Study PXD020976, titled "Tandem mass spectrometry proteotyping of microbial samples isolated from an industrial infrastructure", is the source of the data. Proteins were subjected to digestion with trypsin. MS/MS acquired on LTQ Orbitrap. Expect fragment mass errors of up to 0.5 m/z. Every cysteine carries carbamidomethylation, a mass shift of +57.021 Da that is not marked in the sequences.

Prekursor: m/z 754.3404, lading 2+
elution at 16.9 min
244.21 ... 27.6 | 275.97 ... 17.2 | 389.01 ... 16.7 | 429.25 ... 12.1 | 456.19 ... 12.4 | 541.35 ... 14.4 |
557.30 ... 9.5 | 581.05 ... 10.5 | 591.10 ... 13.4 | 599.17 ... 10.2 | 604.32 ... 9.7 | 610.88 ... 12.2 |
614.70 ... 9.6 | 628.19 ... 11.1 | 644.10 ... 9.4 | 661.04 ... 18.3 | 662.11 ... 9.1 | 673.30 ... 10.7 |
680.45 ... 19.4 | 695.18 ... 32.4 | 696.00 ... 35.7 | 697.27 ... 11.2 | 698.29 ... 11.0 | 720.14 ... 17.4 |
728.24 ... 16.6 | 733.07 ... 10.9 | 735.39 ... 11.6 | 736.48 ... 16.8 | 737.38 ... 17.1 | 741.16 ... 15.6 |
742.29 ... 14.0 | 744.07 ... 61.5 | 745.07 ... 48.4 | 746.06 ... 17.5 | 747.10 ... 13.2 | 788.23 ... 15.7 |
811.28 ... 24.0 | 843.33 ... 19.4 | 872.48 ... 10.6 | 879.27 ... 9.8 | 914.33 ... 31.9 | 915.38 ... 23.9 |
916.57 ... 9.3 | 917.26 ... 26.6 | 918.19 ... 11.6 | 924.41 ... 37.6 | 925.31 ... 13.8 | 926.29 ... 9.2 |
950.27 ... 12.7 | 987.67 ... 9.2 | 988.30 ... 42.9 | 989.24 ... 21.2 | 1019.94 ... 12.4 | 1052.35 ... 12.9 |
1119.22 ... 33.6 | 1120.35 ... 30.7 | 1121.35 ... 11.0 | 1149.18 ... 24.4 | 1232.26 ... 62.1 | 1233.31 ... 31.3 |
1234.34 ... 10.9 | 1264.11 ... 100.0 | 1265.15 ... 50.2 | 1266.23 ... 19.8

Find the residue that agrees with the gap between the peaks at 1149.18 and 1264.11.
Observed 114.93, residue mass 115.03, matched to aspartate (D).

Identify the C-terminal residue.
Lysine, symbol K.

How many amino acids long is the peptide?
Peptide length = 13 residues.

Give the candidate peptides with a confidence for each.
  FQLMAEDDQADPK, probability 99%

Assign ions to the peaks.
y(2)	244.21
b(2)	275.97
b(3)	389.01
b(5)	591.10
y(6)	673.30
b(6)	720.14
y(7)	788.23
y(8)	917.26
y(8) M+1	918.19
b(8)	950.27
y(9)	988.30
y(9) M+1	989.24
y(10)	1119.22
b(10)	1149.18
y(11)	1232.26
y(11) M+1	1233.31
b(11)	1264.11
b(11) M+1	1265.15

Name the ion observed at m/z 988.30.
The ion observed at m/z 988.30 is y(9). It represents the last 9 residues (AEDDQADPK), charge 1+.

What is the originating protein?
ABC transporter substrate-binding protein (GJQ57_18930, A0A7X2HQC3, Ralstonia pickettii), residues 73 to 85; the same sequence is also encoded elsewhere (other genes: 2).

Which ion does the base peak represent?
Ion b(11) is the peak at m/z 1264.11: the first 11 residues (FQLMAEDDQAD), charge 1+.